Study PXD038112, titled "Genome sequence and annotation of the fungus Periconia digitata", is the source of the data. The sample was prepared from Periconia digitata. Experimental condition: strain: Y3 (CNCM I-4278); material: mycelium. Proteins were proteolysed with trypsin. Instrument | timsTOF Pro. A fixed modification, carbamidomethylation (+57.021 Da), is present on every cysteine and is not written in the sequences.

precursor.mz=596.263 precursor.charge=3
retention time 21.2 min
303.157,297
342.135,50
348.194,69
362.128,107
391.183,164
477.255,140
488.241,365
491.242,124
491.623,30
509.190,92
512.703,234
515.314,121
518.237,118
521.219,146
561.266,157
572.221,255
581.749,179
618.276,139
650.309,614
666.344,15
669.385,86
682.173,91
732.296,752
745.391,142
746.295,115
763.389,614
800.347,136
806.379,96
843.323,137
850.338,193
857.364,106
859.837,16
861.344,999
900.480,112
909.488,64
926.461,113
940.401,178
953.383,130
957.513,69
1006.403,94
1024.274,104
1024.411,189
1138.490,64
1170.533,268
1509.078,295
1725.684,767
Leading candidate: KGTEFSLYEDEPEDK
Match confidence: very high
Mods: none; Theoretical neutral mass: 1785.7945 Da; From protein: NTF2-like protein (PDIGIT_LOCUS4596, A0A9W4XSV2); Residues: 510-524; Taxon: Periconia digitata; Order not shown by the fragments: K1-S6, E13-K15
Assigned peaks: 348.194 internal FSL, 391.183 y3, 488.241 y4, 512.703 y8^2+, 521.219 internal LYED, 650.309 b6, 732.296 y6, 745.391 b7-H2O, 763.389 b7, 843.323 y7-H2O, 861.344 y7, 926.461 b8, 1006.403 y8-H2O, 1024.411 y8, 1170.533 b10